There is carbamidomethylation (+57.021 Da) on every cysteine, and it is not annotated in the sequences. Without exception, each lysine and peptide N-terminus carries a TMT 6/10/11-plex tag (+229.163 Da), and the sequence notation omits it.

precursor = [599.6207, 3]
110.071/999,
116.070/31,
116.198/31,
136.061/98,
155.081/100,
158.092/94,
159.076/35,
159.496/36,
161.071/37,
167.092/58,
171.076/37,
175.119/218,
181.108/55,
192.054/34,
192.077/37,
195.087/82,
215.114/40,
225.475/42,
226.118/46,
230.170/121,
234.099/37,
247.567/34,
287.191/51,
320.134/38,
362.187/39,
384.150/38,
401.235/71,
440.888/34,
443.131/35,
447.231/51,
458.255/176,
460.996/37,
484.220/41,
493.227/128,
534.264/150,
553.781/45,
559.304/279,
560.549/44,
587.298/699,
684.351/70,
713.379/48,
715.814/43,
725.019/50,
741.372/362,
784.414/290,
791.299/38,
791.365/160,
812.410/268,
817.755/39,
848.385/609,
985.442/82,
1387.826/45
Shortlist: {"GGGGEPGAHGGAESGASGR": 0.99}
Chemical formula: C68[13C]4H114N25[15N]O28 | Calculated monoisotopic mass: 1795.8400 Da | Precursor mass error: +0.1 ppm | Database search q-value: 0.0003 | Taxon: Homo sapiens | Order not shown by the fragments: G11-E13, G15-G18
Fragment matches: 110.071 -> H immonium, 155.081 -> internal PG, 158.092 -> y1-17, 159.076 -> internal AS, 167.092 -> internal HG-28, 175.119 -> y1, 195.087 -> internal HG, 215.114 -> y2-17, 226.118 -> internal PGA, 230.170 -> whole tag, 287.191 -> b1, 401.235 -> b3, 447.231 -> y5, 458.255 -> b4, 484.220 -> y11-18^2, 493.227 -> y11^2, 534.264 -> y6, 559.304 -> a5, 587.298 -> b5, 684.351 -> b6, 713.379 -> a7, 741.372 -> b7, 784.414 -> a8, 791.365 -> y9, 812.410 -> b8, 848.385 -> y10, 985.442 -> y11

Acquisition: The sample is from Homo sapiens. Experimental condition: strain: HuCCT1; material: biliary tract cancer cells; extract: whole proteome. Cleaved with trypsin. Measurements were performed with Q Exactive as the instrument.